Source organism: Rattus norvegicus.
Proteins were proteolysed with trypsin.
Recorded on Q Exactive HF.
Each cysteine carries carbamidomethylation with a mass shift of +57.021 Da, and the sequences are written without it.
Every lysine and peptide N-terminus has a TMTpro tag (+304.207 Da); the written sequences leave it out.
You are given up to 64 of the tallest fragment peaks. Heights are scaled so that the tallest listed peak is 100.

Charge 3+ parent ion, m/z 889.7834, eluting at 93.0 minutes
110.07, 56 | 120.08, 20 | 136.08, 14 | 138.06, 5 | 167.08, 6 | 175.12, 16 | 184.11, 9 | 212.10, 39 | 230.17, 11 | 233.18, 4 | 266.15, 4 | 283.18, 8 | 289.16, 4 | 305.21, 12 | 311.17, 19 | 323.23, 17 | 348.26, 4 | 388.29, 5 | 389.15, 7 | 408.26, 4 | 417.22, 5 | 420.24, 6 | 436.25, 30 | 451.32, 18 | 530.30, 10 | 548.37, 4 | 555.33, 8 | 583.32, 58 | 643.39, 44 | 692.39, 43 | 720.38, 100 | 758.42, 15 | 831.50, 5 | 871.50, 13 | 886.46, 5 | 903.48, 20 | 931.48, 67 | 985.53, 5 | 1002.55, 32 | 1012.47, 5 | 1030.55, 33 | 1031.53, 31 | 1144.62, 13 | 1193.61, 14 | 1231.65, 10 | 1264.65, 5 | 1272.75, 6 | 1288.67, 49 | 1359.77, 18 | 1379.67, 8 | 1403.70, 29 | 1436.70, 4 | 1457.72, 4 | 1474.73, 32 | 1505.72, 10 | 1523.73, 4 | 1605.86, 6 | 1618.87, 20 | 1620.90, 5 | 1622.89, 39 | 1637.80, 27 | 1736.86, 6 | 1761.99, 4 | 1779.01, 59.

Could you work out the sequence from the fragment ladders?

In neutral form, the 3+ precursor at m/z 889.7834 has a mass of 2666.328 Da.

y series, read from the C-terminus, beginning at water plus a proton (19.018):
y1 175.12: +156.10 = R
y2 289.16: +114.04 = N
y3 417.22: +128.06 = Q
y4 530.30: +113.08 = L/I
y5 643.39: +113.09 = L/I
y6 758.42: +115.03 = D
y7 871.50: +113.08 = L/I
y8 1031.53: +160.03 = C(+57.02)
y9 1144.62: +113.09 = L/I
y10 1231.65: +87.03 = S
y11 1288.67: +57.02 = G
y12 1403.70: +115.03 = D
y13 1474.73: +71.03 = A
y14 1637.80: +163.07 = Y
y15 1736.86: +99.06 = V
Going from the last y ion to the whole peptide (MH+): 930.48 = a gap (residues unknown)

Reading from the N-terminal end, the b series starts at a proton (1.007):
b1 436.25: +435.24 = M with the terminal +304.21
b2 583.32: +147.07 = F
b3 720.38: +137.06 = H
b5 931.48: +211.10 = maybe N + P; order not shown
b6 1030.55: +99.07 = V
b7 1193.61: +163.06 = Y
b8 1264.65: +71.04 = A
b9 1379.67: +115.02 = D
b10 1436.70: +57.03 = G
b11 1523.73: +87.03 = S

So far the sequence reads MFH(211.10 Da)VYADGSLCLDLLQNR, with masses in place of the unread parts. L is written for L/I.

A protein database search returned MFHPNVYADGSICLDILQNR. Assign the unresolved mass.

- PN: calculated 211.096, observed 211.10
Peptide mass: 2666.327 Da (calculated).

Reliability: high, 99%
Marked peaks: 110.07 = Imm-H; 120.08 = Imm-F; 136.08 = Imm-Y; 175.12 = y1; 184.11 = internal PN-CO; 212.10 = internal PN; 289.16 = y2; 305.21 = intact tag; 311.17 = internal PNV; 389.15 = internal CLD; 408.26 = a1; 417.22 = y3; 436.25 = b1; 530.30 = y4; 555.33 = a2; 583.32 = b2; 643.39 = y5; 692.39 = a3; 720.38 = b3; 758.42 = y6; 871.50 = y7; 903.48 = a5; 931.48 = b5; 1002.55 = a6; 1030.55 = b6; 1031.53 = y8; 1144.62 = y9; 1193.61 = b7; 1231.65 = y10; 1264.65 = b8; 1288.67 = y11; 1379.67 = b9; 1403.70 = y12; 1436.70 = b10; 1474.73 = y13; 1505.72 = b11-H2O; 1523.73 = b11; 1637.80 = y14; 1736.86 = y15